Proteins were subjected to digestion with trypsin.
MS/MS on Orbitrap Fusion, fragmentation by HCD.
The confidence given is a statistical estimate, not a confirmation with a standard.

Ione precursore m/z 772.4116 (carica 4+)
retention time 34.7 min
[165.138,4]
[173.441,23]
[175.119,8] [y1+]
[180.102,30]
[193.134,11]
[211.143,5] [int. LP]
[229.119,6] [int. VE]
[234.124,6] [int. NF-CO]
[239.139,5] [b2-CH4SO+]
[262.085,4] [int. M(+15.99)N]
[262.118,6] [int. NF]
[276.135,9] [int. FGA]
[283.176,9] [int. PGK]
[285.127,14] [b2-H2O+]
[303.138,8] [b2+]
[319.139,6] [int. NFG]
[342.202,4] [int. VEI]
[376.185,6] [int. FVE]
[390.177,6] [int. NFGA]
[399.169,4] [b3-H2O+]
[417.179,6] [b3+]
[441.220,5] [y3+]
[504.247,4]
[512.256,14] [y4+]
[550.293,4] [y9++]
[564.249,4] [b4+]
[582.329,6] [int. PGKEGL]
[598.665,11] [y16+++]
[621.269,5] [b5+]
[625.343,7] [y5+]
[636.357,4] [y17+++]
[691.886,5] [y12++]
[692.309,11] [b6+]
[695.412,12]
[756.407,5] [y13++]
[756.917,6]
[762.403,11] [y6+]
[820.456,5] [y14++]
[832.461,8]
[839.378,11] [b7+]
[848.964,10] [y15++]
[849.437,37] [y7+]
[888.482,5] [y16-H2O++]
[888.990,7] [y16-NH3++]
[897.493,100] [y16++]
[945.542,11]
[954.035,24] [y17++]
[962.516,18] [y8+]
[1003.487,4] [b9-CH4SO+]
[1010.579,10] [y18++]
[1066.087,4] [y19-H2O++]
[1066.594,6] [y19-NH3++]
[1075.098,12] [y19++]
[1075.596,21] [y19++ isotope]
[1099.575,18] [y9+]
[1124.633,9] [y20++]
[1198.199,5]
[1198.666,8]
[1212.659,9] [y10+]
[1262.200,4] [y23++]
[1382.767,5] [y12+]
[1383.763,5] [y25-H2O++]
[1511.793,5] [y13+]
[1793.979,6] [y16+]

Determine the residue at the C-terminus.
Arginine, R.

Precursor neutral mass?
The calculation (m/z − 1.00728) × 4 returns 3085.617 Da.

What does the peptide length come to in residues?
Peptide length = 27 residues.

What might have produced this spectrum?
1. (+42.01)-IM(+15.99)NFGAFVEILPGKEGLLHISHIAHER (high)